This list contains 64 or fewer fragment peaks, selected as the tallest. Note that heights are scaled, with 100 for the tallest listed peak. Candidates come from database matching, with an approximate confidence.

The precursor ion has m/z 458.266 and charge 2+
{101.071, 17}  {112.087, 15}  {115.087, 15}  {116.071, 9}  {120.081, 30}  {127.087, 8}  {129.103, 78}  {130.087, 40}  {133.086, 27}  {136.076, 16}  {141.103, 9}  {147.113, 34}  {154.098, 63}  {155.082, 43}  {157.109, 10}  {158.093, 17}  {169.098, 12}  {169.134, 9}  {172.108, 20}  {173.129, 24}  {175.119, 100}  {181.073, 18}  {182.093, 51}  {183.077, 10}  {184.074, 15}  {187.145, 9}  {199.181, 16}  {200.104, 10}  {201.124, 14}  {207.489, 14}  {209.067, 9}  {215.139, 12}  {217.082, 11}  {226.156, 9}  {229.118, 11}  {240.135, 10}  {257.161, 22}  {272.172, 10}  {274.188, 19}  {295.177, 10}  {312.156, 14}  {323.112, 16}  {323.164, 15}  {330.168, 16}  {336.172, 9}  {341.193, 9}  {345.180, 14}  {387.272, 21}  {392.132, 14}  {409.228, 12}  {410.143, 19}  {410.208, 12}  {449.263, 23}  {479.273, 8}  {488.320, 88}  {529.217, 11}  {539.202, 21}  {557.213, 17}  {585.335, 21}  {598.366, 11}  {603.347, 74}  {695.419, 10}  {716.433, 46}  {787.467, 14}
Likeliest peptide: QALDTLVR
Confidence in the match: confident, 99%
Modifications: none; Formula: C39H70N12O13; Monoisotopic mass: 914.5185 Da; Intensity explained: 49%; Bonds covered: 7 of 7; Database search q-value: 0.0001; Precursor neutral mass: 914.517 Da; Stretches of unproven order: none
Peak assignments:
  175.12 y1
  274.19 y2
  387.27 y3
  488.32 y4
  603.35 y5
  716.43 y6
  787.47 y7
  200.10 b2
  157.11 y1-H2O
  158.09 y1-NH3
  257.16 y2-NH3
  585.34 y5-H2O
  182.09 b2-H2O
  183.08 b2-NH3
  295.18 b3-H2O
  410.21 b4-H2O
  101.07 a1
  172.11 a2
  449.26 precursor-H2O 2+
  187.15 int. TL-CO
  201.12 int. LD-CO
  215.14 int. TL
  217.08 int. DT
  229.12 int. LD
  312.16 int. LDT-H2O
  330.17 int. LDT
  112.09 imm. R-NH3

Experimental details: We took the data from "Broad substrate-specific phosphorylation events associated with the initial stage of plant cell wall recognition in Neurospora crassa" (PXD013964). Sample species: Neurospora crassa. Experimental condition: strain: FGSC 2489; genotype: wild type; medium: Vogel's salts, pre-grown on 2% sucrose; treatment: cellobiose; dose: 0.5%; time: 2 minute; extract: IMAC phosphopeptide enrichment. Enzyme used for proteolysis: trypsin. Acquired on Q Exactive.